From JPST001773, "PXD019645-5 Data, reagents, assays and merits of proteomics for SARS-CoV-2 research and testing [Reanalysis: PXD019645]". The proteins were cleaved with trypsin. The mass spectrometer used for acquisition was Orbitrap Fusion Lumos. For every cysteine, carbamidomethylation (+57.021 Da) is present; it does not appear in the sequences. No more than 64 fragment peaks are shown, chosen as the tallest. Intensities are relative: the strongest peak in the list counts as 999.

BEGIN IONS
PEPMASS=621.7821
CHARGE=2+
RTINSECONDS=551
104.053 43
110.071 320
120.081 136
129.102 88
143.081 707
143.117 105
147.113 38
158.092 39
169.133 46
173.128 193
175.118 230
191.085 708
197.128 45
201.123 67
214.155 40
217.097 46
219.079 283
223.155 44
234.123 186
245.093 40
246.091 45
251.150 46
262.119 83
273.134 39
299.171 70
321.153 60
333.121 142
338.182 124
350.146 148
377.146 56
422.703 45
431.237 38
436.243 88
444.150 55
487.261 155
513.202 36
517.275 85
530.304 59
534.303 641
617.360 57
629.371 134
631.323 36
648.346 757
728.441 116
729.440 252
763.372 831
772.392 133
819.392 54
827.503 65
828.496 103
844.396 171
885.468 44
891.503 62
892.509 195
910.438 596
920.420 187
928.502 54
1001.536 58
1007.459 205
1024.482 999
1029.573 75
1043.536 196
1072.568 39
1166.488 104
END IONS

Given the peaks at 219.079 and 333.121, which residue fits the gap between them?
The gap equals 114.042 and corresponds to asparagine (N), which has a residue mass of 114.043.

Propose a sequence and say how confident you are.
* SMNFDNPVYR, probability 0.99

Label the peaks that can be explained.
{"y8": 1024.482, "y6": 763.372, "y5": 648.346, "a2": 191.085, "y4": 534.303, "y7": 910.438, "b2": 219.079, "y1": 175.118, "y8-NH3": 1007.459, "internal NF-CO": 234.123, "b3": 333.121, "Imm-F": 120.081, "y2": 338.182, "y4-NH3": 517.275, "internal NF": 262.119, "y2-NH3": 321.153, "internal NFD": 377.146, "internal PV-CO": 169.133, "internal MN": 246.091, "internal PV": 197.128, "Imm-M": 104.053, "y1-NH3": 158.092, "y5-NH3": 631.323}

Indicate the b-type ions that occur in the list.
b2 and b3.